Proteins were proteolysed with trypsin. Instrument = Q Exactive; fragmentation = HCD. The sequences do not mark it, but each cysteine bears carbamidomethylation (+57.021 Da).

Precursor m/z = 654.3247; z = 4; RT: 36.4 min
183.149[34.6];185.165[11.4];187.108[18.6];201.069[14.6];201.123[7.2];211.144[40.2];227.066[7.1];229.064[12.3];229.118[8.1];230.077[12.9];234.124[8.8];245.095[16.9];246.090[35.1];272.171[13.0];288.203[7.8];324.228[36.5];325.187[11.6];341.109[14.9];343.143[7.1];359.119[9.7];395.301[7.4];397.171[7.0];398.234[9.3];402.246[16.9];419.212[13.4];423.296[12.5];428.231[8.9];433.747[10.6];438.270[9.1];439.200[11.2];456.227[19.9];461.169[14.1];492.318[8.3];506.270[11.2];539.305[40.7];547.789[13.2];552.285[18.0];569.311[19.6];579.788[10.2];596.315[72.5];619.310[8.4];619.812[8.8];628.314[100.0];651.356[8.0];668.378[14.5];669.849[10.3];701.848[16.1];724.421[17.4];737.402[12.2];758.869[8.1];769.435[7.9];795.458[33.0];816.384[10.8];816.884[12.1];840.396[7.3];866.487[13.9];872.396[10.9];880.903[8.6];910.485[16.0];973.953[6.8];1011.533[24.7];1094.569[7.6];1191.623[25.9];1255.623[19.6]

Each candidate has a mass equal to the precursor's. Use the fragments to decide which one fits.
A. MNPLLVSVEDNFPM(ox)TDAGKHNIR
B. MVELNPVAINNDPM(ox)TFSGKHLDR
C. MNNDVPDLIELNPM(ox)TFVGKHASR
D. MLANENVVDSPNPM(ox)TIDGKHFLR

The answer is MNPLLVSVEDNFPM(ox)TDAGKHNIR, option A. Matching the b and y ions to the spectrum gives 23 for A, 1 for B, 1 for C and 1 for D.

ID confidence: very strong, 99%
Ion assignments: int PL-CO (183.15), int VS (187.11), int VE-CO (201.12), int PL (211.14), b2-NH3 (229.06), int VE (229.12), int DN (230.08), int PM(ox) (245.10), b2 (246.09), y2 (288.20), int PLL (324.23), int NPL (325.19), int EDN-H2O (341.11), b3 (343.14), int EDN (359.12), y7(2+) (398.23), y3 (402.25), y11(3+) (419.21), int PLLV (423.30), a4 (428.23), int NPLL (438.27), b4-NH3 (439.20), b4 (456.23), int PM(ox)TD (461.17), y9(2+) (506.27), y4 (539.31), y10-CH4SO(2+) (547.79), b5-NH3 (552.29), b5 (569.31), y10(2+) (579.79), y11-CH4SO(2+) (596.32), y11-H2O(2+) (619.31), y11-H2O(2+) isotope (619.81), y11(2+) (628.31), b6-NH3 (651.36), b6 (668.38), y12-CH4SO(2+) (669.85), y12(2+) (701.85), y6 (724.42), b7-H2O (737.40), y13(2+) (758.87), y7 (795.46), y14(2+) (816.38), y14(2+) isotope (816.88), y15-NH3(2+) (872.40), y15(2+) (880.90), y8 (910.49), y17(2+) (973.95), y9 (1011.53), y10-CH4SO (1094.57), y11-CH4SO (1191.62), y11 (1255.62)